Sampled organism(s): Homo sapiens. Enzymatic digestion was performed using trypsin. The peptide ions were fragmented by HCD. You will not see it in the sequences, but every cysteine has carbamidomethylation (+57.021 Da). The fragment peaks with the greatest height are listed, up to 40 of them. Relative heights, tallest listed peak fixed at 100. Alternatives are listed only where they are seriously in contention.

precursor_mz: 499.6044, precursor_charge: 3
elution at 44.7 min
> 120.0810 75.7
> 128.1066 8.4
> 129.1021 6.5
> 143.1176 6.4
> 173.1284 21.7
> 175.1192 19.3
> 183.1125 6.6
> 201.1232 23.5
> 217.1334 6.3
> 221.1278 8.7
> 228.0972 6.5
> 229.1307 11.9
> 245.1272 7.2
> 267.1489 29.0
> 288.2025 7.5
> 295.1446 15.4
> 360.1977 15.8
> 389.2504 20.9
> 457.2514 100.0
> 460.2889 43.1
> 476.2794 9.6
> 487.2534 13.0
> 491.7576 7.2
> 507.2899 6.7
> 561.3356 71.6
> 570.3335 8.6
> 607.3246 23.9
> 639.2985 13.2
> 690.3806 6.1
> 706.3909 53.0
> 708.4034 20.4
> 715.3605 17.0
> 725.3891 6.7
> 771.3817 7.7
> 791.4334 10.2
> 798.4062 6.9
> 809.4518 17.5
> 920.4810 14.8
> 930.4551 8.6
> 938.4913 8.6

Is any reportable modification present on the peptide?
No, there is none to report.

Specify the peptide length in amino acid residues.
Number of residues: 14.

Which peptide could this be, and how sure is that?
VTTSGLETFTATLR, 99%

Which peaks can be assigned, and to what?
| m/z | ion |
|---|---|
| 120.0810 | immonium F |
| 561.3356 | y5 |
| 460.2889 | y4 |
| 201.1232 | b2 |
| 173.1284 | a2 |
| 389.2504 | y3 |
| 708.4034 | y6 |
| 175.1192 | y1 |
| 809.4518 | y7 |
| 920.4810 | y8-18 |
| 791.4334 | y7-18 |
| 938.4913 | y8 |
| 771.3817 | b8-18 |
| 288.2025 | y2 |
| 183.1125 | b2-18 |